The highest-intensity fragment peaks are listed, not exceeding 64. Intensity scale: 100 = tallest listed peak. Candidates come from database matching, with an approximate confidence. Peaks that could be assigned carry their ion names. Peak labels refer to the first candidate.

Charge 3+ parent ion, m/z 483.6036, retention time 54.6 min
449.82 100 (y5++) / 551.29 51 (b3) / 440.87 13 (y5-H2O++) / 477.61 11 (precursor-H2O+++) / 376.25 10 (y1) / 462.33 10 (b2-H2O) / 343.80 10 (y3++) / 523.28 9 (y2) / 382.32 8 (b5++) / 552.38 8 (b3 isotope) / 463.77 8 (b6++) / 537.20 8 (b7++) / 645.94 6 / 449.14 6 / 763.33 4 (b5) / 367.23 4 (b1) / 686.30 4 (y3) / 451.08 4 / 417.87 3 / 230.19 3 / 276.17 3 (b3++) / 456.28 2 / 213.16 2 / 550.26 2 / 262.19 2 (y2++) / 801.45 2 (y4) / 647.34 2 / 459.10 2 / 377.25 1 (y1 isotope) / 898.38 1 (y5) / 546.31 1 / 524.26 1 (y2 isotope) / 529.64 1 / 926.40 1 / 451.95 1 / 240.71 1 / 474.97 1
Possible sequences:
* [TMT6plex]-HLAPDYM[Oxidation]K[TMT6plex] (99%)
Chemical formula: C60[13C]8H107N13[15N]2O17S | Share of listed intensity explained: 88% | Protein match: protein disulfide-isomerase (PAPYR_5846, A0ABQ8UI21) | Position in protein: 54-61 | Organism: Paratrimastix pyriformis | Stretches of unproven order: L2-A3

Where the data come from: Taxonomy: Paratrimastix pyriformis. Experimental condition: material: cells; tmt channels: differential centrifugation subcellular fractions (LOPIT). Proteins were digested with trypsin. The instrument was Orbitrap Fusion, and the fragmentation method was CID. Fragment m/z values are accurate only to about 0.5.